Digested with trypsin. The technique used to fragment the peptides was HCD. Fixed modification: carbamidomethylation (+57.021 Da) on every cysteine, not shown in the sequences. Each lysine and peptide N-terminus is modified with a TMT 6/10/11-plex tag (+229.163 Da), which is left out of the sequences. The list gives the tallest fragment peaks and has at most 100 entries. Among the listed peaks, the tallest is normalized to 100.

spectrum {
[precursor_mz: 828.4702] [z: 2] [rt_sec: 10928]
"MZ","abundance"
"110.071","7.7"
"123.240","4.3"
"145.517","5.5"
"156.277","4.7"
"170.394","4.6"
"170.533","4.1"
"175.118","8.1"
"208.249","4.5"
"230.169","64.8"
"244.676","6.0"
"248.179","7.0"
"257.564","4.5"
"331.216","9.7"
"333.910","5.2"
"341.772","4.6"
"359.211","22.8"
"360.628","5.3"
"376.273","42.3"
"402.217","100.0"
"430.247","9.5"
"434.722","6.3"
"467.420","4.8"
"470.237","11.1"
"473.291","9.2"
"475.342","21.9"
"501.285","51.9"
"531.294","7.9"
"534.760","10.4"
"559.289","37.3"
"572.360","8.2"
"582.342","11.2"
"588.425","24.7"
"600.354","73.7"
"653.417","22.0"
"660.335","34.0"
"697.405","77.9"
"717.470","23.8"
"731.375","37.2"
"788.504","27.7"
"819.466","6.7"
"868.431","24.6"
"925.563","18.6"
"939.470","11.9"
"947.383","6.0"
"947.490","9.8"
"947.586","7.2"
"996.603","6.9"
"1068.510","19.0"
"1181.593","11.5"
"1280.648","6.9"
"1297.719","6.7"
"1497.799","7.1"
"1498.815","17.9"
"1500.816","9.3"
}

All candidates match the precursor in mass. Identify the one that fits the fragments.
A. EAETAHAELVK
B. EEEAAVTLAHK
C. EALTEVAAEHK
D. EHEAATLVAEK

Answer A: EAETAHAELVK. Looking at matched b and y ions, we get 21 for A, 4 for B, 5 for C and 7 for D.

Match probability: 99%
Fragment matches:
ion	m/z
y1	376.273
y2	475.342
y3	588.425
y4	717.470
y5	788.504
y6	925.563
y7	996.603
y10	1297.719
b1	359.211
b2	430.247
b3	559.289
b4	660.335
b5	731.375
b6	868.431
b6(2+)	434.722
b7	939.470
b7(2+)	470.237
b8	1068.510
b8(2+)	534.760
b9	1181.593
b10	1280.648
a1	331.216
a3	531.294
precursor-H2O(2+)	819.466
imm H	110.071
intact tag	230.169